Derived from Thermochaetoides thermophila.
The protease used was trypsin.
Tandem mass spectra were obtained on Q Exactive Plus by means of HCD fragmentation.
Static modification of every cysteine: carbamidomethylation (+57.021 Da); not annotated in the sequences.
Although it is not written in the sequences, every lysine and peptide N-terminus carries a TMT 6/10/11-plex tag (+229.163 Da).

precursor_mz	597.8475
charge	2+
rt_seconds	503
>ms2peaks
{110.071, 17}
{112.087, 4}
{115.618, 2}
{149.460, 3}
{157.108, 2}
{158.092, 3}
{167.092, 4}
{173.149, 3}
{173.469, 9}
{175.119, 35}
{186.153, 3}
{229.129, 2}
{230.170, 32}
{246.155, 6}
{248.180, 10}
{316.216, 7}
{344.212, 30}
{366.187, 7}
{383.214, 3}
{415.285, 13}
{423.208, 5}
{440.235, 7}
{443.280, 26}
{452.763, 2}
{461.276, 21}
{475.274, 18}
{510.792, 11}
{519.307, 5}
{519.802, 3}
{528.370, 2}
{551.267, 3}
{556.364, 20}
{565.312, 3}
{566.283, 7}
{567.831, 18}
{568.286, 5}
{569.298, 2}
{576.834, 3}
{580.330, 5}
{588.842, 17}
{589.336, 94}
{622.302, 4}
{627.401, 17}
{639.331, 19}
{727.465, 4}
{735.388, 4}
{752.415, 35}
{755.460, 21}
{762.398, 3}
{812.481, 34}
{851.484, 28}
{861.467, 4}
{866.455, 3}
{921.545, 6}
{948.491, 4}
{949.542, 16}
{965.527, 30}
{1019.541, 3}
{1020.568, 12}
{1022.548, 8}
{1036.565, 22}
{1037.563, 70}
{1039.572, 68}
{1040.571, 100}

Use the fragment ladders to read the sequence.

From precursor m/z 597.8475 and charge 2+, the neutral mass comes to 1193.680 Da.

The y series is read from the C-terminus and starts from water plus a proton (19.018):
y1 175.119: +156.101 = R
y2 246.155: +71.036 = A
y3 383.214: +137.059 = H
y4 440.235: +57.021 = G
y6 639.331: +199.096 = a mass that would fit A + Q
y7 752.415: +113.084 = L/I
y8 851.484: +99.069 = V
Remaining mass between the last y ion and MH+: 343.20 = N with the terminal +229.16

b series (read from the N-terminus; start 1.007, a proton):
b1 344.212: +343.205 = N with the terminal +229.16
b2 443.280: +99.068 = V
b3 556.364: +113.084 = L/I
b4 627.401: +71.037 = A
b5 755.460: +128.059 = Q
b6 812.481: +57.021 = G
b7 949.542: +137.061 = H
b8 1020.568: +71.026 = A
MH+ less water exceeds the last b ion by 156.11, corresponding to R

Peptide match NVLAQGHAR; calc. mass 1193.683 Da. Caveat: nothing in these steps tells L from I.

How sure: confident
Fragment matches:
m/z 110.071: imm H
m/z 112.087: imm R-NH3
m/z 157.108: y1-H2O+
m/z 158.092: y1-NH3+
m/z 175.119: y1+
m/z 229.129: y2-NH3+
m/z 230.170: tag ion
m/z 246.155: y2+
m/z 316.216: a1+
m/z 344.212: b1+
m/z 366.187: y3-NH3+
m/z 383.214: y3+
m/z 415.285: a2+
m/z 423.208: y4-NH3+
m/z 440.235: y4+
m/z 443.280: b2+
m/z 475.274: b7++
m/z 510.792: b8++
m/z 528.370: a3+
m/z 551.267: y5-NH3+
m/z 556.364: b3+
m/z 588.842: prec-H2O++
m/z 589.336: prec-NH3++
m/z 622.302: y6-NH3+
m/z 627.401: b4+
m/z 639.331: y6+
m/z 727.465: a5+
m/z 735.388: y7-NH3+
m/z 752.415: y7+
m/z 755.460: b5+
m/z 812.481: b6+
m/z 851.484: y8+
m/z 921.545: a7+
m/z 949.542: b7+
m/z 1020.568: b8+